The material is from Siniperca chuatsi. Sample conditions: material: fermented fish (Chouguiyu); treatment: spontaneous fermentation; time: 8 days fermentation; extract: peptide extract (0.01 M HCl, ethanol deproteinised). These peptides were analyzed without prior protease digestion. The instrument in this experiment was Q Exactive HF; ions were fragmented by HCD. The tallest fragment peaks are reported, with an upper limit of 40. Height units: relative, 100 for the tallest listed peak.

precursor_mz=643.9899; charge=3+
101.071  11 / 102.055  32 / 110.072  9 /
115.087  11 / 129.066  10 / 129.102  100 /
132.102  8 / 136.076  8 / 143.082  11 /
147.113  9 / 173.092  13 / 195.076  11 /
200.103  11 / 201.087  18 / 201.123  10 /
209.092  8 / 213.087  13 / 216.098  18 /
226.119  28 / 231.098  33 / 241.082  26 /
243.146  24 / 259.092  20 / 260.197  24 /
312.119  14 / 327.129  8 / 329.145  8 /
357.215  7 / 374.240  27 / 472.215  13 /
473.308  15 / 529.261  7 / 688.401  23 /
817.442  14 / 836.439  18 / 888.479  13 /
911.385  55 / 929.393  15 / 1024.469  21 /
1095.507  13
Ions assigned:
* 101.071 = Imm-Q
* 102.055 = a1
* 132.102 = y1
* 173.092 = int(EA-28)
* 200.103 = int(AQ)
* 201.087 = int(EA)
* 216.098 = int(SQ)
* 231.098 = a2
* 241.082 = b2-18
* 243.146 = int(NK)
* 259.092 = b2
* 260.197 = y2
* 312.119 = b3-18
* 329.145 = int(EAQ)
* 357.215 = y3-17
* 374.240 = y3
* 472.215 = int(ERAD)
* 473.308 = y4
* 688.401 = y6
* 817.442 = y7
* 836.439 = y15^2
* 888.479 = y8
* 911.385 = b8-18
* 929.393 = b8
* 1024.469 = b9-18
* 1095.507 = b10-18
Likeliest peptide: EEAQERADIAESQVNKL
Confidence in the match: almost certain, 99%
Next best: none in contention
Molecular formula: C79H132N24O32 | Calculated monoisotopic mass: 1928.9439 Da | Error: +2.0 ppm | Bond coverage: 9 of 16 | Order not shown by the fragments: A3-D8, S12-Q13